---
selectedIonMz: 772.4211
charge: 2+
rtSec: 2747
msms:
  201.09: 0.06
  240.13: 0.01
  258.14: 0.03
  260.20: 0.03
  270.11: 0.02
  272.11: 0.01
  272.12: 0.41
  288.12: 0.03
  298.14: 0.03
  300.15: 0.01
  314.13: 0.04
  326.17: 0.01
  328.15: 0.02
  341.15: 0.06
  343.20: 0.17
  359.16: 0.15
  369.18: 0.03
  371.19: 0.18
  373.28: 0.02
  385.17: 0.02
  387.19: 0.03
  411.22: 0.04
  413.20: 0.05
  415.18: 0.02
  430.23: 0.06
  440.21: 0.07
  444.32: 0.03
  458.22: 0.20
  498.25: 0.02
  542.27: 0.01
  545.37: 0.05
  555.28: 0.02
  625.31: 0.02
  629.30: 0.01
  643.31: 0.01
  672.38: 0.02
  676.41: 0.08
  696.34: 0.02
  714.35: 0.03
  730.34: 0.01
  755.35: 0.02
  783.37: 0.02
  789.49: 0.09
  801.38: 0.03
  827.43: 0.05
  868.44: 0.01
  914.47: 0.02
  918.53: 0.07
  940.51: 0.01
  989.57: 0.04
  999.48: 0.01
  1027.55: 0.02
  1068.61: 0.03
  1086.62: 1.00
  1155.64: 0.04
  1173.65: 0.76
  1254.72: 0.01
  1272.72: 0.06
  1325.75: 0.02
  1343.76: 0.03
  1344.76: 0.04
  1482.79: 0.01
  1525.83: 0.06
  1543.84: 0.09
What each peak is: 260.20: y2+, 373.28: y3+, 444.32: y4+, 545.37: y5+, 676.41: y6+, 789.49: y7+, 918.53: y8+, 989.57: y9+, 1086.62: y10+, 1173.65: y11+, 1272.72: y12+, 1343.76: y13+, 672.38: y13++, 201.09: b2+, 272.12: b3+, 371.19: b4+, 458.22: b5+, 555.28: b6+, 755.35: b8+, 868.44: b9+, 999.48: b10+, 1068.61: y10-H2O+, 1155.64: y11-H2O+, 1254.72: y12-H2O+, 1325.75: y13-H2O+, 440.21: b5-H2O+, 343.20: a4+, 430.23: a5+, 1543.84: parent+, 240.13: int(AVS-H2O), 258.14: int(AVS), 298.14: int(PAE), 385.17: int(SPAE), 387.19: int(EAVS), 411.22: int(PAEL), 542.27: int(PAELM), 643.31: int(PAELMT), 1344.76: y13+ isotope
Likeliest peptide: AEAVSPAELMTAILK
ID confidence: 99%
Alternative assignments: nothing close
PTMs: none
Calculated monoisotopic mass: 1542.8327 Da
Bond coverage: 12 of 14
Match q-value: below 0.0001
Source protein: NAD-specific glutamate dehydrogenase GdhZ (gdhZ, A0A0H3C571)
Residues: 1064-1078
Organism: Caulobacter vibrioides

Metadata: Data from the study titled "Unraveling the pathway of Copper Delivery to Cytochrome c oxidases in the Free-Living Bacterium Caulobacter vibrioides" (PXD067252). The sample originates from Caulobacter vibrioides NA1000. Digestion protease: trypsin. Instrument | timsTOF Pro.